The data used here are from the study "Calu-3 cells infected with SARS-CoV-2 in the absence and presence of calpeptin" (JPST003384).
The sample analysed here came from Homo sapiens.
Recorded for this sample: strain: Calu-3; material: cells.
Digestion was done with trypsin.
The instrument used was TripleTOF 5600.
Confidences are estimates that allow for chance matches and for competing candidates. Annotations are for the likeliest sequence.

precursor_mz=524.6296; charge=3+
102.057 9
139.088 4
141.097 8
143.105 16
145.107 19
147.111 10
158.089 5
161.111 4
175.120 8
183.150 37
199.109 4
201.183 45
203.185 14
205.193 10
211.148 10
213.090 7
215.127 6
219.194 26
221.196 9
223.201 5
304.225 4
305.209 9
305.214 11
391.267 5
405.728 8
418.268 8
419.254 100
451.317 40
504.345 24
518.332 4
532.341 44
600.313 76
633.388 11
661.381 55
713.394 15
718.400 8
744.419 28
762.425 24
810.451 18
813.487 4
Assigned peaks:
451.317: y1 +K(+304.21)
600.313: y2 +C(+45.99)
713.394: y3 +L
810.451: y4 +P
405.728: y4 2+
419.254: b1 +(+304.21)-N
532.341: b2 +L
661.381: b3 +E
762.425: b4 +T
744.419: b4-H2O
504.345: a2
633.388: a3
199.109: int. TP
305.214: intact tag
Interpretation: (+304.21)-NLETPLC(+45.99)K(+304.21)
Assignment confidence: 99%
Molecular formula: C54[13C]14H118N16[15N]2O19S2
Bonds covered: 7 of 7
Species: Homo sapiens